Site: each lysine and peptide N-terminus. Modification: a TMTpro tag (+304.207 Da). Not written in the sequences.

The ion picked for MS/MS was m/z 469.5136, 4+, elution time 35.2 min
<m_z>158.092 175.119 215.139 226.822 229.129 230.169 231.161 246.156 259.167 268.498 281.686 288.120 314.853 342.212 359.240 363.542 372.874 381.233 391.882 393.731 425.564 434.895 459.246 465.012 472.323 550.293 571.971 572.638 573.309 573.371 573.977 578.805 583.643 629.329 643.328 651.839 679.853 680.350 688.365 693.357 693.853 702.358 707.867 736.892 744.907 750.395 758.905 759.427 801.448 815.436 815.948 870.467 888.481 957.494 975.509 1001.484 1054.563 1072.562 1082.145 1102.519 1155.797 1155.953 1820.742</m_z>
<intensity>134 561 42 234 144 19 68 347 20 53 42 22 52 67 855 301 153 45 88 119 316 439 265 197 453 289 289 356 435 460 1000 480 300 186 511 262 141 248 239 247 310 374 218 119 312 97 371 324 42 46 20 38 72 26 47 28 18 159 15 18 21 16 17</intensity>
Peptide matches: {"REGRPSEGETLIAR": "99%"}
Mods: only the fixed ones
Elemental formula: C72[13C]7H136N24[15N]2O26
Calculated monoisotopic mass: 1874.0295 Da
Matched intensity: 61%
Cleavages seen: 11 of 13
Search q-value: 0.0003
Order not shown by the fragments: E2-R4
Interpreted peaks:
158.092: y1-NH3
175.119: y1
215.139: int TL
229.129: y2-NH3
231.161: b1++
246.156: y2
268.498: b4+++
288.120: int GET
342.212: y3-NH3
359.240: y3
372.874: b7+++
391.882: b8+++
393.731: b4-NH3++
434.895: b9+++
465.012: prec-H2O++++
472.323: y4
550.293: b7-NH3++
573.371: y5
578.805: b8-NH3++
643.328: b9-NH3++
651.839: b9++
693.357: b10-H2O++
693.853: b10-NH3++
702.358: b10++
707.867: y13++
750.395: b11-NH3++
758.905: b11++
759.427: y7
870.467: y8-H2O
888.481: y8
957.494: y9-H2O
975.509: y9
1072.562: y10

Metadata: The protein sample was treated with trypsin for digestion. Analysis was carried out on Orbitrap Fusion Lumos.